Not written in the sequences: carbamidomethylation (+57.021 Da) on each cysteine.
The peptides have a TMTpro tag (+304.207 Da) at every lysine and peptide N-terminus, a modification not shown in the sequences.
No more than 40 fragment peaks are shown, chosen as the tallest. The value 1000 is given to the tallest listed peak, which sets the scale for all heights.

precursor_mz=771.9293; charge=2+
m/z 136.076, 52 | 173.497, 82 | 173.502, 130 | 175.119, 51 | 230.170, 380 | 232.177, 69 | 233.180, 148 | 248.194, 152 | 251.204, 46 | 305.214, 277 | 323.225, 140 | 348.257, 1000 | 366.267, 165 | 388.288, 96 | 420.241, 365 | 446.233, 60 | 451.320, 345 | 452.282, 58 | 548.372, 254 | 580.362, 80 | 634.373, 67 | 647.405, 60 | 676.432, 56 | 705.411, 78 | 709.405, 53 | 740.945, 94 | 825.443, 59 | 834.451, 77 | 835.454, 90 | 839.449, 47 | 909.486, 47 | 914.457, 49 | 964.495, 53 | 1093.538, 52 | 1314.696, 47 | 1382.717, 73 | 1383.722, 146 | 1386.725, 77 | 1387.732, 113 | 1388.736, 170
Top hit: DITAEEEK (almost certain)
Elemental formula: C54[13C]14H113N11[15N]4O24 | Intensity explained: 25% | Protein match: Pantothenate kinase 2 (Pank2, F1LT70) | Residues: 118-125 | Organism: Rattus norvegicus | Observed mass: 1541.844 Da | Order not fixed by the main ion series: I2-T3
Labelled peaks: 451.320 -> y(1), 580.362 -> y(2), 709.405 -> y(3), 909.486 -> y(5), 420.241 -> b(1), 634.373 -> b(3), 705.411 -> b(4), 834.451 -> b(5), 305.214 -> whole tag

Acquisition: Sample: Rattus norvegicus. Sample details: material: whole brain. Digestion was done with trypsin. Instrument used: Orbitrap Fusion. Fragmentation used: HCD.